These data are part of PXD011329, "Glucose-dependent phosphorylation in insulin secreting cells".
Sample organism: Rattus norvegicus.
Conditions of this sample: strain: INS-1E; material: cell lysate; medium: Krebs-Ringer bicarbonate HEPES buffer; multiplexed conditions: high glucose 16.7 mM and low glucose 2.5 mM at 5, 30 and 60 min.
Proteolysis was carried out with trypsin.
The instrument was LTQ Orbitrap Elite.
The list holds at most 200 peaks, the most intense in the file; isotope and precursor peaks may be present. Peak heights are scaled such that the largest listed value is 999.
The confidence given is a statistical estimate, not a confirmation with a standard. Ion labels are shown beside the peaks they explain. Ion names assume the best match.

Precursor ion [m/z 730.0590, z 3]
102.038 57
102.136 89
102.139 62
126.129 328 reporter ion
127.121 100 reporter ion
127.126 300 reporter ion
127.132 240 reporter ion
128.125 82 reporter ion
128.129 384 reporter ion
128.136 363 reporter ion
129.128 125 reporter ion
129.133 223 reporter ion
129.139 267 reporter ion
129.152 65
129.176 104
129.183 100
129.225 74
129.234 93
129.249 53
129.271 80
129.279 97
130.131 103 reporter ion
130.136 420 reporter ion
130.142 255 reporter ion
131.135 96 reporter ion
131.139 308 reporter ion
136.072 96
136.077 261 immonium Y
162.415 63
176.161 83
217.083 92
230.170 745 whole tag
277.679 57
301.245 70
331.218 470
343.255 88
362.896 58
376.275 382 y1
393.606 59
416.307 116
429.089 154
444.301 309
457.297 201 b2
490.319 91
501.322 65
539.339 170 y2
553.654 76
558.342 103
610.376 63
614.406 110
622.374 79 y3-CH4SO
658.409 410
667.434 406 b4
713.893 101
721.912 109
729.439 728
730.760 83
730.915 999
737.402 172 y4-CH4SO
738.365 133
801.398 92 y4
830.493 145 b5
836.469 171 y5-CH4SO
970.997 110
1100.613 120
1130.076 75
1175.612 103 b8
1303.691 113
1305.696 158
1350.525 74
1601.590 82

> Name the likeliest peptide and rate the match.
(tmt)-NLPIYSEEIVDM(ox)YK(tmt)
How sure: secure

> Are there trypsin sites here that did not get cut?
No, none.

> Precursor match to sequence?
The calculated m/z comes out at 730.0586, for an error of +0.6 ppm.

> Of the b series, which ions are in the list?
b2, b4, b5 and b8.